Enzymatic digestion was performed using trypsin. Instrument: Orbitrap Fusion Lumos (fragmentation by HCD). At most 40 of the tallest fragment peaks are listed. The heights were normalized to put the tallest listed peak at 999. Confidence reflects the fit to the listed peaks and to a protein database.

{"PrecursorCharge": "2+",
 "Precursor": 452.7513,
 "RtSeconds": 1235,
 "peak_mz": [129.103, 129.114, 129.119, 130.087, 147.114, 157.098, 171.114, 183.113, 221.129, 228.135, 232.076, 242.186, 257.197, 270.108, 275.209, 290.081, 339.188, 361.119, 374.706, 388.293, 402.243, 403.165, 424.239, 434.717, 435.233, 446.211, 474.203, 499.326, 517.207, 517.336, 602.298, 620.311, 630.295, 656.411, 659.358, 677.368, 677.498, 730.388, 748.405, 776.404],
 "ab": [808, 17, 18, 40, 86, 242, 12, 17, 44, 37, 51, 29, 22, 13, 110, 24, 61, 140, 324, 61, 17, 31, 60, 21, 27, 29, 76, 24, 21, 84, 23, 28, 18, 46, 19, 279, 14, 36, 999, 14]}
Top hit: GVAC[+57.0215]EIKK - near certain
Molecular formula: C38H69N11O12S | Monoisotopic mass: 903.4848 Da | Explained intensity: 92% | Cleavages seen: 7 of 7 | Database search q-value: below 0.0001 | Precursor neutral mass: 903.488 Da
Explained peaks:
  129.103 a2
  130.087 y1-NH3
  147.114 y1
  157.098 b2
  171.114 internal VA
  228.135 b3
  232.076 internal AC[+57.0215]
  242.186 internal IK
  257.197 y2-H2O
  275.209 y2
  290.081 internal C[+57.0215]E
  339.188 y5++
  361.119 internal AC[+57.0215]E
  374.706 y6++
  388.293 y3
  403.165 internal C[+57.0215]EI
  424.239 y7++
  474.203 internal AC[+57.0215]EI
  499.326 y4-H2O
  517.207 b5
  517.336 y4
  602.298 a6
  630.295 b6
  659.358 y5-H2O
  677.368 y5
  730.388 y6-H2O
  748.405 y6